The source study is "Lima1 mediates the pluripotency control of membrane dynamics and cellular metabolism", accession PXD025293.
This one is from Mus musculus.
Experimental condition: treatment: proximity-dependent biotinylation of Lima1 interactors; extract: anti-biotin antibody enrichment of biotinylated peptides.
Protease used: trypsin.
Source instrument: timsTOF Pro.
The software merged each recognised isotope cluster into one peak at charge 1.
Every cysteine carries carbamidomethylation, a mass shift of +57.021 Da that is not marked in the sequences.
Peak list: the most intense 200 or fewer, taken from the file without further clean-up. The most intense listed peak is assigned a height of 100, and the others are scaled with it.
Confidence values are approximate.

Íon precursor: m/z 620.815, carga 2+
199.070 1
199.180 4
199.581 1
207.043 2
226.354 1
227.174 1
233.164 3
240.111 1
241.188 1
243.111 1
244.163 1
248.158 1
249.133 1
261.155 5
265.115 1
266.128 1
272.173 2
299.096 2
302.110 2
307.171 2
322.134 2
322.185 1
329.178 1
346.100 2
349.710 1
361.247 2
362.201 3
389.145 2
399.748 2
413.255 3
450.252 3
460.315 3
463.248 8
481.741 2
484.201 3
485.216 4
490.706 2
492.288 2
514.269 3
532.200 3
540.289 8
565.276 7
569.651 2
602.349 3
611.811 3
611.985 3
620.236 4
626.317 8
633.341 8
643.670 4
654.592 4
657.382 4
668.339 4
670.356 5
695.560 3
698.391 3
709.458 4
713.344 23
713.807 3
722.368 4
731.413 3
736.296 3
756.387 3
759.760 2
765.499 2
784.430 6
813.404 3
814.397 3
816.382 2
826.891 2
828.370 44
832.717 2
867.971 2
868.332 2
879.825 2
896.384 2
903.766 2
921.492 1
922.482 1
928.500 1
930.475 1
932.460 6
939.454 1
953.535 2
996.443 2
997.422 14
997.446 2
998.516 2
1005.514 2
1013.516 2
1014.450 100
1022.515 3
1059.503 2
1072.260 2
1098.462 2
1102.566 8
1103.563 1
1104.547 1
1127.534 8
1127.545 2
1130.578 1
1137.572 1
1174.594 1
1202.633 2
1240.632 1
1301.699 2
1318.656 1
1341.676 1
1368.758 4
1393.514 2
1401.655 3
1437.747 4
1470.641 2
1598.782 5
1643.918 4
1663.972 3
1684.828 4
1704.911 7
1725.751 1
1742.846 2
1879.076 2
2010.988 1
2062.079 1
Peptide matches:
1. IIWDSYTTNK (near certain, 99%)
Mods: none | Bond coverage: 8 of 9 | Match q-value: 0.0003 | Specificity: one end was not made by the enzyme
Fragment annotation:
199.180  a2
227.174  b2
261.155  y2
302.110  internal-WD
362.201  y3
389.145  internal-WDS
413.255  b3
463.248  y4
611.811  precursor-H2O^2
626.317  y5
713.344  y6
828.370  y7
996.443  y8-H2O
997.422  y8-NH3
1014.450  y8
1127.534  y9